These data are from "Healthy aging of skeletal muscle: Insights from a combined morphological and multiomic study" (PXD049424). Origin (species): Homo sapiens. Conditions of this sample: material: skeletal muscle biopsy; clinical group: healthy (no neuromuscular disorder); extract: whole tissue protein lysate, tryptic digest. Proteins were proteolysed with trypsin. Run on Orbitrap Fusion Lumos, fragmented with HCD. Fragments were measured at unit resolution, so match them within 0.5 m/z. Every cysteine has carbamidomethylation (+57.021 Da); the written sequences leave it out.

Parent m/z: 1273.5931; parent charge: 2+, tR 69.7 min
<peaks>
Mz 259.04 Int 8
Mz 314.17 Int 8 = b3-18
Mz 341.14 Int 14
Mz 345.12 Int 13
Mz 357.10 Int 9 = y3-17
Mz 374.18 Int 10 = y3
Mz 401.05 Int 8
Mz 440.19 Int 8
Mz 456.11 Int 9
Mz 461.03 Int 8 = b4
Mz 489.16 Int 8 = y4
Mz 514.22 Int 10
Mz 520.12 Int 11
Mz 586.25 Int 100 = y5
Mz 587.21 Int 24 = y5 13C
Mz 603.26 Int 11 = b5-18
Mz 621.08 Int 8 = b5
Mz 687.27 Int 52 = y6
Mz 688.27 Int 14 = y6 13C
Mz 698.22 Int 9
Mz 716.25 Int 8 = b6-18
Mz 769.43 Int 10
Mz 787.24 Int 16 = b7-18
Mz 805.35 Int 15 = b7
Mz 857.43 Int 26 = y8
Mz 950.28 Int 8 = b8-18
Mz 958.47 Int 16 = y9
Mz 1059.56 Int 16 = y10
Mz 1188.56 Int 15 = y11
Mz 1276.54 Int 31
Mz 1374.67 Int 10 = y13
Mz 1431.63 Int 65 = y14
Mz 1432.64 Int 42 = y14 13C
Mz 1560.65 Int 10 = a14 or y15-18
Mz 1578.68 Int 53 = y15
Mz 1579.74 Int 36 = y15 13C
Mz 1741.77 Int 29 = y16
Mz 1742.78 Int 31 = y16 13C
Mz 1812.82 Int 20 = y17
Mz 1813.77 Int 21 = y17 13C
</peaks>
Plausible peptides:
#1 TTEECLAYFGVSETTGLTPDQVK	90%
Modified residues: only the fixed ones
Molecular formula: C110H172N26O41S
Calculated monoisotopic mass: 2545.1894 Da
Matched intensity: 84%
Bonds covered: 15 of 22
Source protein: Sarcoplasmic/endoplasmic reticulum calcium ATPase 1 (ATP2A1, O14983)
Taxon: Homo sapiens
Measured neutral mass: 2545.172 Da
Order taken from the database: T1-E4, V11-S12, G16-L17, Q21-K23